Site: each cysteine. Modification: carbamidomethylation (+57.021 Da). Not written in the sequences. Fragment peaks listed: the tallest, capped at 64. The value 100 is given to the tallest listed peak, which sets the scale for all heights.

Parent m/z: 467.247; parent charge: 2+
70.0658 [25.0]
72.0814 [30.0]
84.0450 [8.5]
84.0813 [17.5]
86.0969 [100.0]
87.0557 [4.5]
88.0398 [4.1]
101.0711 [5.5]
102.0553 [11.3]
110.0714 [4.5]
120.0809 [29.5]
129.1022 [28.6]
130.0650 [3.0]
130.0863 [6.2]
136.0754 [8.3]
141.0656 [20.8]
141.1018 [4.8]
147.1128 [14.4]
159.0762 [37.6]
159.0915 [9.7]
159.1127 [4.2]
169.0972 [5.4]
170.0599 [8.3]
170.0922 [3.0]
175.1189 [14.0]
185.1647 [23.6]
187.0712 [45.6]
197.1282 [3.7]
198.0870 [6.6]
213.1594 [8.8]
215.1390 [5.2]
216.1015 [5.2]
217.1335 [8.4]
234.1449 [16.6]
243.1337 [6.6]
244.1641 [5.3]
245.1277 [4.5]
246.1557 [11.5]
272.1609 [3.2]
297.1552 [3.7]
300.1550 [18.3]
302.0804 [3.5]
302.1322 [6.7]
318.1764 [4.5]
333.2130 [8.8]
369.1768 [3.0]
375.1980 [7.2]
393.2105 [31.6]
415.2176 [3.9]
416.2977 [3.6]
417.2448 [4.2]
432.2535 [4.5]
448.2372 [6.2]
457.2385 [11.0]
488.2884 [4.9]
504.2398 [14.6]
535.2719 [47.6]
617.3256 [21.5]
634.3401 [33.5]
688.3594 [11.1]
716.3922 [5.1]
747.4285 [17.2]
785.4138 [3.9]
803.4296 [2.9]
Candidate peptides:
* GELVSDVSK: 0.99
Calculated monoisotopic mass: 932.4815 Da; Share of listed intensity explained: 60%; Backbone bonds with an ion: 7 of 8; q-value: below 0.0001; Source protein: Ferritin (100116376, A0A7M6UVZ8); Location: 103-111; Protein's organism: Nasonia vitripennis; Observed mass: 932.479 Da
Fragment matches:
70.0658 [25.0] (unknown)
72.0814 [30.0] (V immonium)
84.0450 [8.5] (E-H2O immonium)
84.0813 [17.5] (K-NH3 immonium)
86.0969 [100.0] (L/I immonium)
87.0557 [4.5] (unknown)
88.0398 [4.1] (D immonium)
101.0711 [5.5] (unknown)
102.0553 [11.3] (E immonium)
110.0714 [4.5] (unknown)
120.0809 [29.5] (unknown)
129.1022 [28.6] (y1-H2O)
130.0650 [3.0] (unknown)
130.0863 [6.2] (y1-NH3)
136.0754 [8.3] (unknown)
141.0656 [20.8] (unknown)
141.1018 [4.8] (unknown)
147.1128 [14.4] (y1)
159.0762 [37.6] (a2)
159.0915 [9.7] (unknown)
159.1127 [4.2] (unknown)
169.0972 [5.4] (unknown)
170.0599 [8.3] (unknown)
170.0922 [3.0] (unknown)
175.1189 [14.0] (unknown)
185.1647 [23.6] (int LV-CO)
187.0712 [45.6] (b2)
197.1282 [3.7] (unknown)
198.0870 [6.6] (unknown)
213.1594 [8.8] (int LV)
215.1390 [5.2] (int EL-CO)
216.1015 [5.2] (unknown)
217.1335 [8.4] (unknown)
234.1449 [16.6] (y2)
243.1337 [6.6] (int EL)
244.1641 [5.3] (unknown)
245.1277 [4.5] (unknown)
246.1557 [11.5] (unknown)
272.1609 [3.2] (a3)
297.1552 [3.7] (unknown)
300.1550 [18.3] (b3)
302.0804 [3.5] (unknown)
302.1322 [6.7] (int VSD)
318.1764 [4.5] (unknown)
333.2130 [8.8] (y3)
369.1768 [3.0] (unknown)
375.1980 [7.2] (unknown)
393.2105 [31.6] (unknown)
415.2176 [3.9] (int LVSD)
416.2977 [3.6] (unknown)
417.2448 [4.2] (unknown)
432.2535 [4.5] (unknown)
448.2372 [6.2] (y4)
457.2385 [11.0] (unknown)
488.2884 [4.9] (unknown)
504.2398 [14.6] (unknown)
535.2719 [47.6] (y5)
617.3256 [21.5] (unknown)
634.3401 [33.5] (y6)
688.3594 [11.1] (unknown)
716.3922 [5.1] (unknown)
747.4285 [17.2] (y7)
785.4138 [3.9] (unknown)
803.4296 [2.9] (unknown)
Likely interfering peptide: FPAEAVGNK [z=2] - 245.13 b2, 318.18 y3, 417.24 y4, 617.33 y6, 688.36 y7, 785.41 y8

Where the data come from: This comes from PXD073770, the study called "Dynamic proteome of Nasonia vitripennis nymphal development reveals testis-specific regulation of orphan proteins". The sample was prepared from Nasonia vitripennis. The peptides come from proteins digested with trypsin. MS/MS acquired on Q Exactive HF.